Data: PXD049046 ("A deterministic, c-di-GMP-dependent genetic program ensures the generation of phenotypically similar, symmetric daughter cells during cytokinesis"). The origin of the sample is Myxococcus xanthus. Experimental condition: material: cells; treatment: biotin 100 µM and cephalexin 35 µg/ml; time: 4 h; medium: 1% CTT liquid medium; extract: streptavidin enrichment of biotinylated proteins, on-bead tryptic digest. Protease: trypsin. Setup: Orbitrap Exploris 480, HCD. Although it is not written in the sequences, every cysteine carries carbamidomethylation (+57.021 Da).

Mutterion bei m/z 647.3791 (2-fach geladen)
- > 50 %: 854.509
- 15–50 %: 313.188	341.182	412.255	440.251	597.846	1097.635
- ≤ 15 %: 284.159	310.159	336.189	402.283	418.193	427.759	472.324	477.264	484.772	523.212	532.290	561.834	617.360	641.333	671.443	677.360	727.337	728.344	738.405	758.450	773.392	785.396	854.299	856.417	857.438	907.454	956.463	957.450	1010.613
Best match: VPSGVPGLDALLR
Confidence: secure, 99%
Elemental formula: C58H100N16O17; Calculated monoisotopic mass: 1292.7452 Da; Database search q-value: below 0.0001; Neutral mass: 1292.744 Da; Order taken from the database: P6-D9, A10-R13
Annotation: {"284.159": "b3", "313.188": "a4", "341.182": "b4", "412.255": "a5", "427.759": "y8++", "440.251": "b5", "472.324": "y4", "597.846": "y12++", "854.509": "y8", "1010.613": "y10", "1097.635": "y11"}